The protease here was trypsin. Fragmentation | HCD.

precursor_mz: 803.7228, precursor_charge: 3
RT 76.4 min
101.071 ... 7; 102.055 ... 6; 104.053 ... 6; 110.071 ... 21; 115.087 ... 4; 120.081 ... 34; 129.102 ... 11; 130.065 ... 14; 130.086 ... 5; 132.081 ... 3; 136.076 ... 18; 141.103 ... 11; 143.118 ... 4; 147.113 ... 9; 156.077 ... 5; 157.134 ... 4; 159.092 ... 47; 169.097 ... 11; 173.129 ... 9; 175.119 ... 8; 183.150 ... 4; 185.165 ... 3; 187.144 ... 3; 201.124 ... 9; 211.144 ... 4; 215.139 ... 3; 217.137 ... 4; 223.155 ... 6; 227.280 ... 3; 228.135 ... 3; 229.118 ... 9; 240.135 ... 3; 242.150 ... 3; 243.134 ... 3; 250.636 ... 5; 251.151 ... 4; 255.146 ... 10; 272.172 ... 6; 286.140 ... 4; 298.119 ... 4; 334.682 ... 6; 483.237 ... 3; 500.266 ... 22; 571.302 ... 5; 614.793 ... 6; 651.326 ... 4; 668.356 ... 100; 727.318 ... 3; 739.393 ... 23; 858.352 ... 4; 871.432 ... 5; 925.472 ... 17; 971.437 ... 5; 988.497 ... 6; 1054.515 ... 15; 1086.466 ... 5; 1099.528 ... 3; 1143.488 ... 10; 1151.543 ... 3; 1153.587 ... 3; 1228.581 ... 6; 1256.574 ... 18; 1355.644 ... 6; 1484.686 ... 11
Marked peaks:
y1 +R: 175.119
y2 +P: 272.172
y4 +PM: 500.266
y4²⁺: 250.636
y5 +A: 571.302
y6 +P: 668.356
y6²⁺: 334.682
y7 +A: 739.393
y8 +W: 925.472
y9 +E: 1054.515
y10 +V: 1153.587
b7: 727.318
b8 +M: 858.352
b9 +L: 971.437
b10 +D: 1086.466
b11 +G: 1143.488
b12 +L: 1256.574
b13 +V: 1355.644
b14 +E: 1484.686
y2-NH3: 255.146
y4-NH3: 483.237
y6-NH3: 651.326
a12: 1228.581
internal-AP-CO: 141.103
internal-AP: 169.097
internal-LD-CO: 201.124
internal-LD: 229.118
internal-APA: 240.135
internal-LDG: 286.140
imm(E): 102.055
imm(M): 104.053
imm(H): 110.071
imm(F): 120.081
imm(W): 159.092
Best candidate: GNFGVDHMLDGLVEWAPAPMPR
Estimated confidence: 0.99
Close rivals: none in contention
Formula: C108H161N29O30S2
Bonds covered: 14 of 21
Observed mass: 2408.147 Da